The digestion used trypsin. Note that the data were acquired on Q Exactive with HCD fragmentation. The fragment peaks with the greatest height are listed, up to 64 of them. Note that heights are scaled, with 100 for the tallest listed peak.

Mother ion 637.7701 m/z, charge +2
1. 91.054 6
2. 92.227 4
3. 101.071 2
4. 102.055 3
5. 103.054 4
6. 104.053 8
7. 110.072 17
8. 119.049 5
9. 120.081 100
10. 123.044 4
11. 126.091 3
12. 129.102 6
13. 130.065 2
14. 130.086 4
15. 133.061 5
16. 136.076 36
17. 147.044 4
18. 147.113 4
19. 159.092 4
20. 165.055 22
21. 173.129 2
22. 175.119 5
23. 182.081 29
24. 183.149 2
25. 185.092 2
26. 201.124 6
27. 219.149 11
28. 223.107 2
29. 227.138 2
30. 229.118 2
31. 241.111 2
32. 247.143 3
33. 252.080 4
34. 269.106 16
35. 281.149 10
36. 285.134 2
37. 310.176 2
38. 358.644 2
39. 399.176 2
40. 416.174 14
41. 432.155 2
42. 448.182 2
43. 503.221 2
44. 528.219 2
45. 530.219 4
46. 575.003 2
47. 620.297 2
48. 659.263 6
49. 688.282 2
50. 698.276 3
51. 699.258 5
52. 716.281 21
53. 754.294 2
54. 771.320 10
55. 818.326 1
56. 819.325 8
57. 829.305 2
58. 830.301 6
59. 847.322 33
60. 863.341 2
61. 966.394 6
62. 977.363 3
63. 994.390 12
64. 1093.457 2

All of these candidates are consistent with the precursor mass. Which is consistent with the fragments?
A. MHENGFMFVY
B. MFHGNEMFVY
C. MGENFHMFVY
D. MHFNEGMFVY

Best fit: D

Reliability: secure, 99%
What each peak is: 102.06: imm. E | 104.05: imm. M | 110.07: imm. H | 120.08: imm. F | 136.08: imm. Y | 182.08: y1 | 219.15: internal-FV-CO | 241.11: a2 | 247.14: internal-FV | 269.11: b2 | 281.15: y2 | 285.13: internal-HF | 358.64: b6^2+ | 399.18: internal-HFN | 416.17: b3 | 432.16: internal-NEGM | 448.18: internal-FNEG | 528.22: internal-HFNE | 530.22: b4 | 659.26: b5 | 688.28: a6 | 698.28: b6-H2O | 699.26: b6-NH3 | 716.28: b6 | 819.33: a7 | 829.31: b7-H2O | 830.30: b7-NH3 | 847.32: b7 | 966.39: a8 | 977.36: b8-NH3 | 994.39: b8 | 1093.46: b9